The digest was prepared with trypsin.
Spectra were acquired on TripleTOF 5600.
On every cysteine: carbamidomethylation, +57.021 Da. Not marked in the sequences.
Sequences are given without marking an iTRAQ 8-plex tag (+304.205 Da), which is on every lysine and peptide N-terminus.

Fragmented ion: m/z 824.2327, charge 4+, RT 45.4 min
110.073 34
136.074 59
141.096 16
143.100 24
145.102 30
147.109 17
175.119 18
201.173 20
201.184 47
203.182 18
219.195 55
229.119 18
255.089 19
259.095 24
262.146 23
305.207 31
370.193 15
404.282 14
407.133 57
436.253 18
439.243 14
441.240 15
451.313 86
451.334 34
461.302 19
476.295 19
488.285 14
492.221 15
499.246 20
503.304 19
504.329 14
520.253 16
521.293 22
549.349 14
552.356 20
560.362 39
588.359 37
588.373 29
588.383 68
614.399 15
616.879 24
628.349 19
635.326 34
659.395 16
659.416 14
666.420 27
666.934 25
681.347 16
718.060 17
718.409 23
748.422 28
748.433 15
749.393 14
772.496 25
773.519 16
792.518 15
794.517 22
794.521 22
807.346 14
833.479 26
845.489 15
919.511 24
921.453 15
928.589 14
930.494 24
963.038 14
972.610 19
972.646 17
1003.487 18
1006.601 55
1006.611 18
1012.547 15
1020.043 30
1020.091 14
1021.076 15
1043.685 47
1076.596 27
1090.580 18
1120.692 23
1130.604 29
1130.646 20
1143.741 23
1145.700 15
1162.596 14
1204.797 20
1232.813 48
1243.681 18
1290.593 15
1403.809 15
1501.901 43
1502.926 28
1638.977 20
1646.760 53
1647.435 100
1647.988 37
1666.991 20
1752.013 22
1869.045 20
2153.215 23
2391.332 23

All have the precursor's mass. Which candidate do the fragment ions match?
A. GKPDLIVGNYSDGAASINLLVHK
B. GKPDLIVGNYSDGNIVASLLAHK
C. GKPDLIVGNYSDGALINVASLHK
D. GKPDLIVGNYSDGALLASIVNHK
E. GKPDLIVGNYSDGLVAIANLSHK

Final answer: B, GKPDLIVGNYSDGNIVASLLAHK. b and y ions with a match: 12 for A, 15 for B, 10 for C, 10 for D and 10 for E.

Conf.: 0.99
Assigned peaks: 451.31 (y1); 136.07 (imm Y); 560.36 (b5^2+); 1647.99 (b10-H2O); 110.07 (imm H); 1020.04 (b14^2+); 588.37 (y2); 1502.93 (b9); 1076.60 (b15^2+); 666.42 (b7^2+); 833.48 (b10^2+); 772.50 (y4); 2391.33 (b18-H2O); 794.52 (b2); 476.30 (y11^3+); 972.61 (y6); 1006.61 (b4); 963.04 (b13^2+); 659.42 (y3)